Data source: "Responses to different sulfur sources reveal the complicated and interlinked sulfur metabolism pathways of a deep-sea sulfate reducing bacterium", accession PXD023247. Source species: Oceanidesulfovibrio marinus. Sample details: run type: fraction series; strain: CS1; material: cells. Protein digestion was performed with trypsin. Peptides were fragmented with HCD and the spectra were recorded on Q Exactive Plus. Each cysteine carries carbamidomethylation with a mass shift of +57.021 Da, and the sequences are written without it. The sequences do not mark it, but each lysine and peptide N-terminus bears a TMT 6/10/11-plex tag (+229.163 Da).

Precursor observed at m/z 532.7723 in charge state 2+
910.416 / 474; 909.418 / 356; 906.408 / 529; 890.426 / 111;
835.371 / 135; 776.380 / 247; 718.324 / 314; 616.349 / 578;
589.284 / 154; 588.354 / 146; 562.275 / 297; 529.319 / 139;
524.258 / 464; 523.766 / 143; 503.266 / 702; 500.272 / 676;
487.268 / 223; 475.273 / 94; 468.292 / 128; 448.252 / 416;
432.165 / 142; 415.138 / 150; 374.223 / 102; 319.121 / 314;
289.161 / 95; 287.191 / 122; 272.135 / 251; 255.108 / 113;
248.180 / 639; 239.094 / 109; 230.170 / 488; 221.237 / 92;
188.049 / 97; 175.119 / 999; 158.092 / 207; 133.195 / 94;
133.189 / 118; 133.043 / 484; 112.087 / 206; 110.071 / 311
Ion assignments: 175.12 [y1 +R], 289.16 [y2 +N], 562.28 [y4 +IC], 287.19 [b1 +G], 374.22 [b2 +S], 503.27 [b3 +E], 616.35 [b4 +I], 776.38 [b5 +C], 890.43 [b6 +N], 158.09 [y1-NH3], 272.14 [y2-NH3], 432.17 [y3-NH3], 475.27 [a3], 588.35 [a4], 523.77 [p-H2O 2+], 524.26 [p-NH3 2+], 112.09 [R-NH3 immonium], 133.04 [C(cam) immonium], 230.17 [tag ion]
Match: GSEICNR, confident, 99%
Elemental formula: C39[13C]4H74N13[15N]O15S
Precursor error: +1.6 ppm
Backbone bonds with an ion: 6 of 6
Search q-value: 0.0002
Neutral mass: 1063.530 Da